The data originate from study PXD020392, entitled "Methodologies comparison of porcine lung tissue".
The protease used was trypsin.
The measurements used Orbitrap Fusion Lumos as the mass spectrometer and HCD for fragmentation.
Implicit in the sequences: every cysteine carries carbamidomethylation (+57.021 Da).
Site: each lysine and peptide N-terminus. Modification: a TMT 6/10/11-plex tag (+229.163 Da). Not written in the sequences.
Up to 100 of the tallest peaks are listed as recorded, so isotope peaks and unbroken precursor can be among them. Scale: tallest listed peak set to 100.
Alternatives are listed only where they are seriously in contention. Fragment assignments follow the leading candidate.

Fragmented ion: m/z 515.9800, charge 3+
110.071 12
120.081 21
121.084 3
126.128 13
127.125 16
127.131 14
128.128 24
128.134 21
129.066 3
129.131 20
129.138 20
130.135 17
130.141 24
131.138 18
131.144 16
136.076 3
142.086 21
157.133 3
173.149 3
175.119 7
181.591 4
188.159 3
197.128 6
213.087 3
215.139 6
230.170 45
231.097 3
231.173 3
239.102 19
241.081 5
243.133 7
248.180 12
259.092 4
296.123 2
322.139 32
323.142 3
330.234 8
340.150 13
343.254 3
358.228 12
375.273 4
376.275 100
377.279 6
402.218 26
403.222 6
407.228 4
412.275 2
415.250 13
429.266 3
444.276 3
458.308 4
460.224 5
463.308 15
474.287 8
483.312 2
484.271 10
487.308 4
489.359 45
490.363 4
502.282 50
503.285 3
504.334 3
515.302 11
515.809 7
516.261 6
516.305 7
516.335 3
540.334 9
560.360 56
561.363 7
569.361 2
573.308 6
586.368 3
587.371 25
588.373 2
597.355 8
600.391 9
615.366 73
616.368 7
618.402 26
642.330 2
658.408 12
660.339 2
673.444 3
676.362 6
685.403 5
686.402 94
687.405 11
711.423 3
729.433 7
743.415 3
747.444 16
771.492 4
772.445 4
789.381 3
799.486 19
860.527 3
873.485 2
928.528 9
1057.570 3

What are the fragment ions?
- 376.275: y1 +K
- 489.359: y2 +I
- 618.402: y3 +E
- 747.444: y4 +E
- 860.527: y5 +L
- 358.228: b1 +Q
- 415.250: b2 +G
- 502.282: b3 +S
- 615.366: b4 +L
- 686.402: b5 +A
- 799.486: b6 +L
- 928.528: b7 +E
- 1057.570: b8 +E
- 600.391: y3-H2O
- 729.433: y4-H2O
- 484.271: b3-H2O
- 597.355: b4-H2O
- 330.234: a1
- 474.287: a3
- 587.371: a4
- 658.408: a5
- 771.492: a6
- 215.139: internal-LE-CO
- 231.097: internal-EE-CO
- 241.081: internal-EE-H2O
- 243.133: internal-LE
- 259.092: internal-EE
- 230.170: whole tag
- 126.128: tag reporter
- 127.125: tag reporter
- 127.131: tag reporter
- 128.128: tag reporter
- 128.134: tag reporter
- 129.131: tag reporter
- 129.138: tag reporter
- 130.135: tag reporter
- 130.141: tag reporter
- 131.138: tag reporter
- 131.144: tag reporter
- 231.173: whole tag+i
- 377.279: y1+i
- 490.363: y2+i
- 503.285: b3+i
- 588.373: a4+i
- 616.368: b4+i
- 687.405: b5+i

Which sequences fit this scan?
QGSLALEEIK (very high, 99%)

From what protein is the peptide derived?
Sialophorin (A0A8D1L0F1), residues 452 to 461; the same sequence is also encoded elsewhere (other genes: 9).